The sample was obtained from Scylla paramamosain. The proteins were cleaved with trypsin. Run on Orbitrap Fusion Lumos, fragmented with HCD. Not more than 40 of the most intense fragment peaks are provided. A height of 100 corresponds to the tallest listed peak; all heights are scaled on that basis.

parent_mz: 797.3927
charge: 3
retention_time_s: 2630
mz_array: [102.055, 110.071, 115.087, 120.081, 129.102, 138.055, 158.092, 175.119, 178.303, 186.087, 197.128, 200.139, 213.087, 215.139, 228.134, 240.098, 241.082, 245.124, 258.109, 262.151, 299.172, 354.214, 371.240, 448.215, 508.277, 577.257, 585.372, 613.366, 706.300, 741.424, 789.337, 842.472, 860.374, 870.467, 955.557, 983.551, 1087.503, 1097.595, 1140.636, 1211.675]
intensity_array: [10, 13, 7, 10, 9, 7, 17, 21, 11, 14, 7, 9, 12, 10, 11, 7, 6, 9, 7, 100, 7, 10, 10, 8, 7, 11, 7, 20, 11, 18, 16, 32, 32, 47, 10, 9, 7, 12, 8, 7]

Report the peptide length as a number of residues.
Residue count: 21.

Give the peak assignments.
y1 +R = 175.12, y2 +S = 262.15, y4 +AD = 448.22, y5 +E = 577.26, y6 +E = 706.30, b2 +LT = 215.14, b3 +R = 371.24, b5 +LE = 613.37, b6 +Q = 741.42, b7 +E = 870.47, b8 +L = 983.55, b9 +N = 1097.60, y1-17 = 158.09, y2-17 = 245.12, y7-64 = 789.34, y8-64 = 860.37, y10-64 = 1087.50, b2-18 = 197.13, b3-17 = 354.21, a5 = 585.37, a7 = 842.47, a8 = 955.56, int NA = 186.09, int LN-28 = 200.14, int LN = 228.13, int EQ-18 = 240.10, int EQ = 258.11, int LNA = 299.17, imm. E = 102.06

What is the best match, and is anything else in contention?
LTRLEQELNAANIAM(+15.99)EEADSR
Match confidence: confident